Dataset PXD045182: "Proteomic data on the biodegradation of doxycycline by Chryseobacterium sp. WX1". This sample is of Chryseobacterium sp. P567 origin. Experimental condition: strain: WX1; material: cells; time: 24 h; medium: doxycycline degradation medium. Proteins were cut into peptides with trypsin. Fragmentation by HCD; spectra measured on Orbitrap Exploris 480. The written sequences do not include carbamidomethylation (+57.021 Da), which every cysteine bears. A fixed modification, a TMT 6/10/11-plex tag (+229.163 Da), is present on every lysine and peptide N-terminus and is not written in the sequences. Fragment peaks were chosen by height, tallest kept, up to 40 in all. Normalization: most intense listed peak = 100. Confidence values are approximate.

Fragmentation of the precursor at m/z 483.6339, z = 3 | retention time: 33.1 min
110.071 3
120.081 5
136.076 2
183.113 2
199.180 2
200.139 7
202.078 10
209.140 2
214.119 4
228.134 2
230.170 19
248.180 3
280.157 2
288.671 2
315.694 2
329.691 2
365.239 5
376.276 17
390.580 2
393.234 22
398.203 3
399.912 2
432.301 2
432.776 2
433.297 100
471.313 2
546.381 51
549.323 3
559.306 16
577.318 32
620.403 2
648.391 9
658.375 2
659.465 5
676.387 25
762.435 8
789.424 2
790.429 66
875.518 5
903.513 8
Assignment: YPSVNIIGK [very high]
Modified residues: only the fixed ones
Elemental formula: C62[13C]8H115N13[15N]2O17
Calculated monoisotopic mass: 1447.8804 Da
Share of listed intensity explained: 89%
Backbone bonds with an ion: 7 of 8
Neutral mass: 1447.880 Da
What each peak is:
110.071 3 ?
120.081 5 ?
136.076 2 immonium Y
183.113 2 ?
199.180 2 ?
200.139 7 int NI-CO
202.078 10 ?
209.140 2 ?
214.119 4 int VN
228.134 2 int NI
230.170 19 cleaved tag
248.180 3 ?
280.157 2 ?
288.671 2 ?
315.694 2 ?
329.691 2 ?
365.239 5 a(1)
376.276 17 y(1)
390.580 2 ?
393.234 22 b(1)
398.203 3 int PSVN
399.912 2 ?
432.301 2 ?
432.776 2 ?
433.297 100 y(2)
471.313 2 ?
546.381 51 y(3)
549.323 3 a(3)
559.306 16 b(3)-H2O
577.318 32 b(3)
620.403 2 ?
648.391 9 a(4)
658.375 2 b(4)-H2O
659.465 5 y(4)
676.387 25 b(4)
762.435 8 a(5)
789.424 2 ?
790.429 66 b(5)
875.518 5 a(6)
903.513 8 b(6)